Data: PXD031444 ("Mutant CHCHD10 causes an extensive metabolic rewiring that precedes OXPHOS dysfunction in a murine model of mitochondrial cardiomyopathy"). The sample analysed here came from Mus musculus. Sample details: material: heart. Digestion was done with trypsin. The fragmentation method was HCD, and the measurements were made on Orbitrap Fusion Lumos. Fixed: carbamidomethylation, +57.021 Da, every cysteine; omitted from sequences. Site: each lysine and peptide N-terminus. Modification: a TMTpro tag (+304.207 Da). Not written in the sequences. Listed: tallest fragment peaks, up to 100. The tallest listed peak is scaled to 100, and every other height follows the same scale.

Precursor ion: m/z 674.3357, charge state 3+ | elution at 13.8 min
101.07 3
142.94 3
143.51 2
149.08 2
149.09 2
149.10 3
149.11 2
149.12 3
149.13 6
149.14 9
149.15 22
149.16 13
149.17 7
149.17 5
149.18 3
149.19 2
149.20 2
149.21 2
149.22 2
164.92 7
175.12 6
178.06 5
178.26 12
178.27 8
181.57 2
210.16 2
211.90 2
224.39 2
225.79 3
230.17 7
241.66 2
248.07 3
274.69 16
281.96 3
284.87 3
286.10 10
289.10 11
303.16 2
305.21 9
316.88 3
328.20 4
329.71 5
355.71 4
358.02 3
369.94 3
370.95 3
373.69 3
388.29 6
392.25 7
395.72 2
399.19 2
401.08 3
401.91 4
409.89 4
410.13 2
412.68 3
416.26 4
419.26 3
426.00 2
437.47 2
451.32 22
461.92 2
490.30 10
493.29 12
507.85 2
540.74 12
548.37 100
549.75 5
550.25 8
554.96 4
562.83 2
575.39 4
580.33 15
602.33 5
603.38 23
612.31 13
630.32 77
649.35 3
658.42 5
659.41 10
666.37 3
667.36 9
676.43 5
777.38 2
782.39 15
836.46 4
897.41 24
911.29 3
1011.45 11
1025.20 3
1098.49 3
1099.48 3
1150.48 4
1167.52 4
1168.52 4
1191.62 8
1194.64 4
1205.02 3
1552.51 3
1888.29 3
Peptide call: STSSDDNSSCQPK (prob. 0.90)
Mods: only the fixed ones; Calculated monoisotopic mass: 2019.9664 Da; Error: +9.3 ppm; Share of listed intensity explained: 38%; Protein: Transcobalamin-2 (Tcn2, O88968); Protein positions: 87-99; Protein's organism: Mus musculus; Neutral mass: 2019.985 Da; Order taken from the database: none
Labelled peaks: 451.32 y1, 548.37 y2, 274.69 y2++, 676.43 y3, 836.46 y4, 392.25 b1, 493.29 b2, 580.33 b3, 667.36 b4, 782.39 b5, 897.41 b6, 1011.45 b7, 1098.49 b8, 658.42 y3-H2O, 659.41 y3-NH3, 649.35 b4-H2O, 1167.52 b9-H2O, 101.07 Imm-Q, 305.21 intact tag, 1168.52 b9-H2O iso1